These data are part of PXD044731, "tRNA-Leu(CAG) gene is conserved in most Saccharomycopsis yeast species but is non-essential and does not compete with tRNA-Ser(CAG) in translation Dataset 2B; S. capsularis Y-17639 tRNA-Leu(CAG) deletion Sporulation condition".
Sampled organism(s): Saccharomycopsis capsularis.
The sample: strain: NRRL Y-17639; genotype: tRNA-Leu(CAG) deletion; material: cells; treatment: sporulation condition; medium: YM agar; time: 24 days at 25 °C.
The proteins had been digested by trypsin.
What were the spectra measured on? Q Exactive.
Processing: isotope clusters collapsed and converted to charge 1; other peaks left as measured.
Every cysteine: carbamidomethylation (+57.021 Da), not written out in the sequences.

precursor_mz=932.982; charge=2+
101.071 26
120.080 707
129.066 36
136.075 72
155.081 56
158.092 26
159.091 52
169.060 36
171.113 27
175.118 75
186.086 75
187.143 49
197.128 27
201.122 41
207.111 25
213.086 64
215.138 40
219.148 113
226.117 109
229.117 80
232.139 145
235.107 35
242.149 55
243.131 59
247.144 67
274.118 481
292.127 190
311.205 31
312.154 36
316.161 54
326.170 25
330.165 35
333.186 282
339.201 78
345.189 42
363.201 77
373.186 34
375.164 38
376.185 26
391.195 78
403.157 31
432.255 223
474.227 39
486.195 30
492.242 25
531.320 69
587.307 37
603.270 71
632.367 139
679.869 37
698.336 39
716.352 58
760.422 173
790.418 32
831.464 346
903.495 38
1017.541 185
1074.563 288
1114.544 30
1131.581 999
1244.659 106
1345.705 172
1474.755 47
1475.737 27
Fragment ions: 101.071: imm(Q); 120.080: imm(F); 158.092: y1-NH3; 159.091: imm(W); 171.113: internal-LG; 175.118: y1; 187.143: internal-TL-CO; 197.128: internal-TL-H2O; 201.122: internal-TV; 207.111: internal-SF-CO; 215.138: internal-TL; 219.148: internal-FV-CO; 229.117: internal-VE; 232.139: y2; 235.107: internal-SF; 247.144: internal-FV; 274.118: b3-H2O; 292.127: b3; 312.154: internal-VET-H2O; 316.161: y3-NH3; 330.165: internal-VET; 333.186: y3; 363.201: a4; 373.186: b4-H2O; 376.185: internal-FVE; 391.195: b4; 432.255: y4; 531.320: y5; 603.270: b6-H2O; 632.367: y6; 716.352: b7-H2O; 760.422: y7; 831.464: y8; 1017.541: y9; 1074.563: y10; 1131.581: y11; 1244.659: y12; 1345.705: y13; 1474.755: y14
Sequence: GSFVETLGGWAQTVVTGR [secure, 99%]
Formula: C83H129N23O26
Cleavages seen: 15 of 17
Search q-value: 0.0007
Source protein: Acetyl-CoA carboxylase (DASC09_011690, A0AAV5QGQ6)
Location: 1858-1875
Order not shown by the fragments: G1-F3